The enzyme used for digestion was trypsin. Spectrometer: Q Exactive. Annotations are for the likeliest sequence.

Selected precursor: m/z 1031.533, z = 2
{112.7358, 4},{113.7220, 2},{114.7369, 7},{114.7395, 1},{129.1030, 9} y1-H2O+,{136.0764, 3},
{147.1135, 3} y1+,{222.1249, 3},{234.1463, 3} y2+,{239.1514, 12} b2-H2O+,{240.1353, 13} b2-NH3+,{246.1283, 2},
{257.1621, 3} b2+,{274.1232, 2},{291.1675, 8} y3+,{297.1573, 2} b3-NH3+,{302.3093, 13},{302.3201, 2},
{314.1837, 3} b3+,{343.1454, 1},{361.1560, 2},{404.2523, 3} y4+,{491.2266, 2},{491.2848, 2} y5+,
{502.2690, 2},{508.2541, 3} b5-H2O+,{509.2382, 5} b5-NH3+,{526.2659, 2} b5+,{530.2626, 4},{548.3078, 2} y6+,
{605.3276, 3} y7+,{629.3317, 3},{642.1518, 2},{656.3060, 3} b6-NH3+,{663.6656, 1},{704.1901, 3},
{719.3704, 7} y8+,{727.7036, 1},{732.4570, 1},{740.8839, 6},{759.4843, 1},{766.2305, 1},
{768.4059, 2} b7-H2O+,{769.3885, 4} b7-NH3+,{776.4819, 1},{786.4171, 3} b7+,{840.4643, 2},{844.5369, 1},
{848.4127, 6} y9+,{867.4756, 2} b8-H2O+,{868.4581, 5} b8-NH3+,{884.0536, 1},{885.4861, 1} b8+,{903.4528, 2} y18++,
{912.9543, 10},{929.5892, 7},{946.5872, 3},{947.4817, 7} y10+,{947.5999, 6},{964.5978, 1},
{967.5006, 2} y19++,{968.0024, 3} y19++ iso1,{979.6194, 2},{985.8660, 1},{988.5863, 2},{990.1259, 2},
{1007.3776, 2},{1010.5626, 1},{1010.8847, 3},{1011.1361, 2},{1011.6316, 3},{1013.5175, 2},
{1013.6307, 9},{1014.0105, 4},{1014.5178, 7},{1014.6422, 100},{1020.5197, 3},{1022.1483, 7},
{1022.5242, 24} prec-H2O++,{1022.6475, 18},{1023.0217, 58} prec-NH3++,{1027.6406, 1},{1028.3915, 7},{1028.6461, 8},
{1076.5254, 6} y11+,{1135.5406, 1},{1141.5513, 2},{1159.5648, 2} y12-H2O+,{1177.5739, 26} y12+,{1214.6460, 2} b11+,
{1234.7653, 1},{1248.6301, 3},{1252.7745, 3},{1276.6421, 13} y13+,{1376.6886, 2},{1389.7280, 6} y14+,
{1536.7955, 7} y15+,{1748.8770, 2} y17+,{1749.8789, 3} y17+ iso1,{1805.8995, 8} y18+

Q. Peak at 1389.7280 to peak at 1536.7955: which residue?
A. The gap equals 147.0675 and corresponds to phenylalanine (F), which has a residue mass of 147.0684.

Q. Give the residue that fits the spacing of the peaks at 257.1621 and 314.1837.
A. It works out to 57.0216, which fits glycine (G) (residue mass 57.0215).

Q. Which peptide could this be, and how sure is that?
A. {"QKGPDFLVTEVENGGSLGSK": "99%"}

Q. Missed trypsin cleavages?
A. 1, C-terminal to K2.

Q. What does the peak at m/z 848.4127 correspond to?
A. At m/z 848.4127: y9+, corresponding to the last 9 residues (ENGGSLGSK), charge 1+.

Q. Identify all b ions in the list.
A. b2, b3, b5, b7, b8 and b11.

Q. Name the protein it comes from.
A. Pyruvate kinase (PKM2, Q3ZC87), residues 221 to 240 (shared; other genes: 1).